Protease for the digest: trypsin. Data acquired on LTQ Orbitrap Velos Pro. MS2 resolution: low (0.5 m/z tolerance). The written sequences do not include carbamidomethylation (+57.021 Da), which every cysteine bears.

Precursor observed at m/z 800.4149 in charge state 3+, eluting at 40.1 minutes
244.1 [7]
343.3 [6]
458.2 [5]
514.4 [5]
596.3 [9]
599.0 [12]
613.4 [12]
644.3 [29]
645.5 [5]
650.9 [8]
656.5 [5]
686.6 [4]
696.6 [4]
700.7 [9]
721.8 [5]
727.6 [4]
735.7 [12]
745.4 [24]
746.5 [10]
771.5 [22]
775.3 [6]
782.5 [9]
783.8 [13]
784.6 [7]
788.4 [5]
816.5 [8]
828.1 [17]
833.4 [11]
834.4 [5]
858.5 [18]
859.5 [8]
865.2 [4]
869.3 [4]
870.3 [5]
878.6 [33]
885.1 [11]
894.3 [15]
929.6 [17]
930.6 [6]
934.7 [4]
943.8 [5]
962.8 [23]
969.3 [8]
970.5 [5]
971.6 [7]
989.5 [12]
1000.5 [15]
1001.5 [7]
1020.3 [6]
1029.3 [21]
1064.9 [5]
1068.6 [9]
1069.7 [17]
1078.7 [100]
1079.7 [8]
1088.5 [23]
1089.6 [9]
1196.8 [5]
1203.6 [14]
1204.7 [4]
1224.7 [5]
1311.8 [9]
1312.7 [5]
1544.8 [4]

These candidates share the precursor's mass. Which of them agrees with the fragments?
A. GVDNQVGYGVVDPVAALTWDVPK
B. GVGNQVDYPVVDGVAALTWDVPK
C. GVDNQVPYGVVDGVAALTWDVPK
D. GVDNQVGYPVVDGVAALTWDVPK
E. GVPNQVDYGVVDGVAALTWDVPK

Candidate A, GVDNQVGYGVVDPVAALTWDVPK. For the b and y ions, the match counts are 23 for A, 14 for B, 16 for C, 19 for D and 11 for E.

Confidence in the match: 99%
Explained peaks:
343.3 y(3)
458.2 y(4)
514.4 b(5)
596.3 b(6)-NH3
599.0 y(11)++
613.4 b(6)
644.3 y(5)
645.5 y(5) isotope
650.9 b(13)++
656.5 y(12)++
700.7 b(14)++
735.7 b(15)++
745.4 y(6)
746.5 y(6) isotope
771.5 b(16)++
783.8 y(15)++
828.1 b(17)++
833.4 b(8)
834.4 b(8) isotope
858.5 y(7)
859.5 y(7) isotope
878.6 b(18)++
885.1 y(17)-H2O++
894.3 y(17)++
929.6 y(8)
930.6 y(8) isotope
943.8 y(18)++
962.8 b(19)-H2O++
989.5 b(10)
1000.5 y(9)
1001.5 y(9) isotope
1029.3 b(20)++
1069.7 b(21)-H2O++
1078.7 b(21)++
1088.5 b(11)
1089.6 b(11) isotope
1196.8 y(11)
1203.6 b(12)
1204.7 b(12) isotope
1311.8 y(12)
1312.7 y(12) isotope